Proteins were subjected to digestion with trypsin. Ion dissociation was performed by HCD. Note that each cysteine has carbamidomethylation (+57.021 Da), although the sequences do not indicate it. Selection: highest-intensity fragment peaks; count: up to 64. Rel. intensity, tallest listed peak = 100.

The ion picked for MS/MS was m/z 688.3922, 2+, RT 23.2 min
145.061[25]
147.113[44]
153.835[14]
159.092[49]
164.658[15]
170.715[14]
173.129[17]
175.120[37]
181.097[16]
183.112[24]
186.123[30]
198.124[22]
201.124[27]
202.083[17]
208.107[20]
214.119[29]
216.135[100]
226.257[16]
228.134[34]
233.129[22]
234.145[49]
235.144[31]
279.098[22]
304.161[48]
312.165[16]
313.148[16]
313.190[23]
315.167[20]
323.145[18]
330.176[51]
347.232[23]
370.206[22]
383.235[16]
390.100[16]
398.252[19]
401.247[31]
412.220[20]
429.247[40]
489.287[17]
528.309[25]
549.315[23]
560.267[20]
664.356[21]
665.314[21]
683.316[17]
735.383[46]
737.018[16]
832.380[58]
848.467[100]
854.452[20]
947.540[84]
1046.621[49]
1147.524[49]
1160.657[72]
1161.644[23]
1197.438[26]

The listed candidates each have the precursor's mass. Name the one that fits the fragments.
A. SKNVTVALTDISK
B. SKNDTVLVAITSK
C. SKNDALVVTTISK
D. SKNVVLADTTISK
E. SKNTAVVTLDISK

D fits best.

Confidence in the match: 0.99
Annotated peaks:
147.11,y1
234.15,y2
347.23,y3
549.32,y5
664.36,y6
735.38,y7
848.47,y8
947.54,y9
1046.62,y10
1160.66,y11
216.14,b2
330.18,b3
429.25,b4
528.31,b5
198.12,b2-H2O
312.17,b3-H2O
313.15,b3-NH3
412.22,b4-NH3
173.13,internal IS-CO
183.11,internal IS-H2O
186.12,internal NV-CO
201.12,internal IS
214.12,internal NV
313.19,internal NVV